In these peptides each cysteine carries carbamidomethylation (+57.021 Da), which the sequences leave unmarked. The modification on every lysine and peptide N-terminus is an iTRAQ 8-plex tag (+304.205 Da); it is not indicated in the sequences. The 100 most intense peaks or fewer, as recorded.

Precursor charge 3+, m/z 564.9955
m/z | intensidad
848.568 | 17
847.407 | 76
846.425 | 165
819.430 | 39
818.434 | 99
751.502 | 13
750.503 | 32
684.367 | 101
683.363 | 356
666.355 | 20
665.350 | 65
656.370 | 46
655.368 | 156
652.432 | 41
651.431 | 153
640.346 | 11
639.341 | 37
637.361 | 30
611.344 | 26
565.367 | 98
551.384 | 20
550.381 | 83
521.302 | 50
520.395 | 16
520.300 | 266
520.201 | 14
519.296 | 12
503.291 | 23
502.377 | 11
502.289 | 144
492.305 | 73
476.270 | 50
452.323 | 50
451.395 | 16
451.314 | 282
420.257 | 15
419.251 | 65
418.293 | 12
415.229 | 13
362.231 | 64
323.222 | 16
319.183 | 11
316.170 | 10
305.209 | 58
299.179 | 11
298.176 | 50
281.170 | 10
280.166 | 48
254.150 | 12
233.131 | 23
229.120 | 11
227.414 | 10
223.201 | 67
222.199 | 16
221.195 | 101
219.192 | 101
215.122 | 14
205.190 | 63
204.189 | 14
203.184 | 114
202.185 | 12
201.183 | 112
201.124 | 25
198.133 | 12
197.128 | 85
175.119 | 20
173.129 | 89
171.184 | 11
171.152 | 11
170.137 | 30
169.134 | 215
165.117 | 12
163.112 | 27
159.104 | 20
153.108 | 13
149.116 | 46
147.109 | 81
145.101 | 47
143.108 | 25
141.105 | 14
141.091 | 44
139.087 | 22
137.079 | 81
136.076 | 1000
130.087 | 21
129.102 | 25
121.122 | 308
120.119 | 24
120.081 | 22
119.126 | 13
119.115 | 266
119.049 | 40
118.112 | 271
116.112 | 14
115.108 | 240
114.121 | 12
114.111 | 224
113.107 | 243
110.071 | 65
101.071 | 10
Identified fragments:
y1 +K 451.314
y2 +V 550.381
y3 +T 651.431
y4 +V 750.503
b1 +G 362.231
b2 +G 419.251
b3 +T 520.300
b4 +Y 683.363
b5 +Y 846.425
b3-H2O 502.289
b4-H2O 665.350
a3 492.305
a4 655.368
a5 818.434
int PV-CO 169.134
int PV 197.128
int PVT-H2O 280.166
int PVT 298.176
imm. Y 136.076
cleaved tag 305.209
reporter ion 113.107
reporter ion 114.111
reporter ion 114.121
reporter ion 115.108
reporter ion 116.112
reporter ion 118.112
reporter ion 119.115
reporter ion 120.119
reporter ion 121.122
imm. Y isotope 137.079
int PV-CO isotope 170.137
int PV isotope 198.133
int PVT-H2O isotope 281.170
int PVT isotope 299.179
b2 isotope 420.257
b3-H2O isotope 503.291
b3 isotope 521.302
y2 isotope 551.384
y3 isotope 652.432
a4 isotope 656.370
b4-H2O isotope 666.355
b4 isotope 684.367
y4 isotope 751.502
a5 isotope 819.430
Peptide call: GGTYYPVTVK
ID confidence: very strong, 99%
Modifications: only the fixed ones | Monoisotopic mass: 1691.9708 Da | Precursor error: -3.6 ppm | Matched intensity: 75% | Cleavages seen: 9 of 9 | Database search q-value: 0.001 | Residues whose order the peaks leave open: none

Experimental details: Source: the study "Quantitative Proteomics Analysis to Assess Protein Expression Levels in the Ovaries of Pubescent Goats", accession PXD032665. Source species: Capra hircus. Sample details: strain: Anhui white goat; material: ovary; itraq mix: prepubertal and pubertal ovaries. The digestion used trypsin. MS/MS acquired on Q Exactive HF.